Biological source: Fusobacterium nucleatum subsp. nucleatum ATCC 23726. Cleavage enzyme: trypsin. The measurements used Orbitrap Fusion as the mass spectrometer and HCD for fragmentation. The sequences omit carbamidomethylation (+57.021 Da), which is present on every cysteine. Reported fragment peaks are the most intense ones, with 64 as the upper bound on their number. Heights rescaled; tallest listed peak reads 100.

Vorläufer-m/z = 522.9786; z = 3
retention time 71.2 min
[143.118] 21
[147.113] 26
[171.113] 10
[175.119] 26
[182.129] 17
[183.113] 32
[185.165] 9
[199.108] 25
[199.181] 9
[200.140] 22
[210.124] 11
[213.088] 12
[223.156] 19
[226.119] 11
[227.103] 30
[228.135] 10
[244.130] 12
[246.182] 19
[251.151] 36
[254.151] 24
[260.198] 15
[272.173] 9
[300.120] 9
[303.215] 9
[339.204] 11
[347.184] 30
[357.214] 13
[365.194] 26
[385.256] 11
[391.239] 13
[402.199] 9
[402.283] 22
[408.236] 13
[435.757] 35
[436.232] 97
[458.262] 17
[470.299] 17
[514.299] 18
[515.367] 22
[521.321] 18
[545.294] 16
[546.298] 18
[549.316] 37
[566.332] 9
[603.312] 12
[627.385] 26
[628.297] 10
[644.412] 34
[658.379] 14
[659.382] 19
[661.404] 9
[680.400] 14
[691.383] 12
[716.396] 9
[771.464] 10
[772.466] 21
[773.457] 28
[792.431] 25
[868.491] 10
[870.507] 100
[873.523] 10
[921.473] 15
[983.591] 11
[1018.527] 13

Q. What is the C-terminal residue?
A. The residue is arginine (R).

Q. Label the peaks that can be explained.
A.
m/z 175.119: y1 +R
m/z 303.215: y2 +K
m/z 402.283: y3 +V
m/z 515.367: y4 +I
m/z 644.412: y5 +E
m/z 773.457: y6 +E
m/z 870.507: y7 +P
m/z 435.757: y7++
m/z 983.591: y8 +L
m/z 228.135: b2 +QV
m/z 385.256: y3-NH3
m/z 627.385: y5-NH3
m/z 661.404: y11-H2O++
m/z 210.124: b2-H2O
m/z 566.332: b5-H2O
m/z 680.400: b6-NH3
m/z 200.140: a2
m/z 357.214: internal LDK
m/z 470.299: internal LDKL

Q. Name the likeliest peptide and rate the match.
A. QVLDKLPEEIVKR [99%]
Likely interfering peptide: ASILISPDVK (2+, m/z 521.81): y1 147.113, y2 246.182, y4 458.262, y5 545.294, y6 658.379, y7 771.464